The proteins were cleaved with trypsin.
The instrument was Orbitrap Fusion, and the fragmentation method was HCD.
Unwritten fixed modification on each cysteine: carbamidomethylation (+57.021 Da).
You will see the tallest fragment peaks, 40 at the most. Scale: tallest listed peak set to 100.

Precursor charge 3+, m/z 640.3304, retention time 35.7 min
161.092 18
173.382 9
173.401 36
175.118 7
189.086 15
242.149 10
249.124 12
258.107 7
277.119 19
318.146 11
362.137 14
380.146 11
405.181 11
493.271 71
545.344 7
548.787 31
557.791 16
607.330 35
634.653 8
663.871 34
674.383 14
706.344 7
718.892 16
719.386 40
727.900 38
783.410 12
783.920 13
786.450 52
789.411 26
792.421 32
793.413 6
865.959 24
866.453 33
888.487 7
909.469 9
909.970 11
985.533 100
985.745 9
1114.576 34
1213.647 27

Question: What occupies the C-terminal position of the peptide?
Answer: Arginine, R.

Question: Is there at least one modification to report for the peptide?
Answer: Yes, as follows: deamidation on Q8.

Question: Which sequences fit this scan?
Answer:
  TSFEQLVQ(deam)PVDEELKR	99%

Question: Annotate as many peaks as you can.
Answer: a2 (161.092); y1 (175.118); b2 (189.086); internal QL (242.149); internal FE-CO (249.124); internal EQ (258.107); internal FE (277.119); b3-H2O (318.146); internal FEQ (405.181); y8++ (493.271); y4 (545.344); y9-H2O++ (548.787); y9++ (557.791); y10++ (607.330); precursor-NH3+++ (634.653); y11++ (663.871); y5 (674.383); b6 (706.344); y12-H2O++ (718.892); y12-NH3++ (719.386); y12++ (727.900); y13-H2O++ (783.410); y6 (789.411); y13++ (792.421); y14++ (865.959); y14++ M+1 (866.453); y7 (888.487); y15++ (909.469); y15++ M+1 (909.970); y8 (985.533); y9 (1114.576); y10 (1213.647)

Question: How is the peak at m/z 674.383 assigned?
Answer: The signal at m/z 674.383 is annotated y5: the last 5 residues (EELKR), charge 1+.